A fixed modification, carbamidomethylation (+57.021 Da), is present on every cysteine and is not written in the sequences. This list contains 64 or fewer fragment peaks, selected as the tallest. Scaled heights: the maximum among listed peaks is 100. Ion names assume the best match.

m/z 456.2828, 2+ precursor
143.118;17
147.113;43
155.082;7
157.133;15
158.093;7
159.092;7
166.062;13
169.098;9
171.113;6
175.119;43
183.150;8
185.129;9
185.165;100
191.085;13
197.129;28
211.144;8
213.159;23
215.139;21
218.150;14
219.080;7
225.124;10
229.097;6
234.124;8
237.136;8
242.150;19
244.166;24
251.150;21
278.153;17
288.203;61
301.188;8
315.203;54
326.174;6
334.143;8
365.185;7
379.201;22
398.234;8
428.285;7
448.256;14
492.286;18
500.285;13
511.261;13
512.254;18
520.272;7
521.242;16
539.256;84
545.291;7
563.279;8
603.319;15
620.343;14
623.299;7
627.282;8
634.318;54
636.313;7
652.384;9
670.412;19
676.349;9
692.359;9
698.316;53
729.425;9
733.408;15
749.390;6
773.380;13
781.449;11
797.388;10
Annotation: y1 +K at 147.113; y2 +A at 218.150; y3 +P at 315.203; y4 +L at 428.285; y6 +EL at 670.412; b2 +LQ at 242.150; y7-17 at 781.449; b2-17 at 225.124
Peptide matches:
1. LQELLPAK (0.99)
Chemical formula: C42H74N10O12 | Precursor mass error: +2.5 ppm | Share of listed intensity explained: 15% | Cleavages seen: 5 of 7 | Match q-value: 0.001 | From protein: Vitamin K-dependent gamma-carboxylase (Ggcx, O88496) | Species: Rattus norvegicus | Order not fixed by the main ion series: L1-Q2, E3-L4
Likely also present: IHSSGGPLQITMK (3+, m/z 456.91): b2 at 251.150; y2 at 278.153; y3 at 379.201; y4 at 492.286; b6 at 539.256; y5 at 620.343; b7 at 636.313; b8 at 749.390

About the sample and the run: The origin of the sample is Rattus norvegicus. The sample: strain: Sprague-Dawley; material: liver; treatment: none (standard diet alone); dose: 0 mg/kg body weight; medium: standard diet; time: 12 weeks. Proteolysis: trypsin. Acquisition: HCD on Q Exactive.